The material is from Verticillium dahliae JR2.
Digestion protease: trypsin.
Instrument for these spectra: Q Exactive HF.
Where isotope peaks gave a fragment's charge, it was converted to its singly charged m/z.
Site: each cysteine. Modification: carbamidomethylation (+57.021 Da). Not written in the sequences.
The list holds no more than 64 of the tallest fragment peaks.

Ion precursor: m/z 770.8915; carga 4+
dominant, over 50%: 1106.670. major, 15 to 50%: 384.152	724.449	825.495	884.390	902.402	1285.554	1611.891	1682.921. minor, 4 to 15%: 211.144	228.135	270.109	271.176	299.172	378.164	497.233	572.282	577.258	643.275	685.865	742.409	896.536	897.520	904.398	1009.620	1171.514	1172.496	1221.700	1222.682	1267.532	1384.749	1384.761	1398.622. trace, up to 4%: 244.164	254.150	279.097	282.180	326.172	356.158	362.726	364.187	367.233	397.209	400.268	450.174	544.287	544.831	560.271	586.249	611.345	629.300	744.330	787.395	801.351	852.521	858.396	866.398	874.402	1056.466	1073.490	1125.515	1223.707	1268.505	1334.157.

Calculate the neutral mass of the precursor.
Using (m/z − 1.00728) × 4, the mass is 3079.537 Da.

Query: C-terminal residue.
That is lysine (K).

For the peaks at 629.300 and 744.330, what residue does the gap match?
The observed gap, 115.030, agrees with the residue mass of asparagine (N) with deamidation, 115.027.

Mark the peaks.
  244.164 y2 +PK
  400.268 y3 +R
  724.449 y6 +PVQ
  362.726 y6²⁺
  825.495 y7 +T
  896.536 y8 +A
  1009.620 y9 +L
  1106.670 y10 +P
  1221.700 y11 +D
  611.345 y11²⁺
  1384.761 y12 +Y
  742.409 y13²⁺ +V
  1611.891 y15 +GA
  1682.921 y16 +A
  364.187 b3 +SLY
  572.282 b5 +AH
  629.300 b6 +G
  744.330 b7 +N(+0.98)
  801.351 b8 +G
  902.402 b9 +T
  1056.466 b11 +PG
  1171.514 b12 +D
  586.249 b12²⁺
  1285.554 b13 +N
  643.275 b13²⁺
  1398.622 b14 +L
  544.831 y10-H2O²⁺
  884.390 b9-H2O
  577.258 b12-H2O²⁺
  1267.532 b13-H2O
  1268.505 b13-NH3
  544.287 a5
  874.402 a9
  211.144 int(PL)
  228.135 int(NL)
  270.109 int(PGD)
  279.097 int(YD)
  282.180 int(PLA)
  299.172 int(NLA)
  326.172 int(DPL)
  378.164 int(VYD)
  384.152 int(PGDN)
  397.209 int(DPLA)
  497.233 int(PGDNL)

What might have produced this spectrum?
{"SLYAHGN(+0.98)GTPGDNLAGAVYDPLATPVQRPK": "almost certain, 98%"}

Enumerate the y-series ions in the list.
y2, y3, y6, y7, y8, y9, y10, y11, y12, y13, y15 and y16.

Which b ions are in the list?
b3, b5, b6, b7, b8, b9, b11, b12, b13 and b14.

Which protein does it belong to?
L-lactate dehydrogenase (cytochrome) (BJF96_g183, A0A2J8DSS7), residues 466 to 495 (shared; other genes: 1).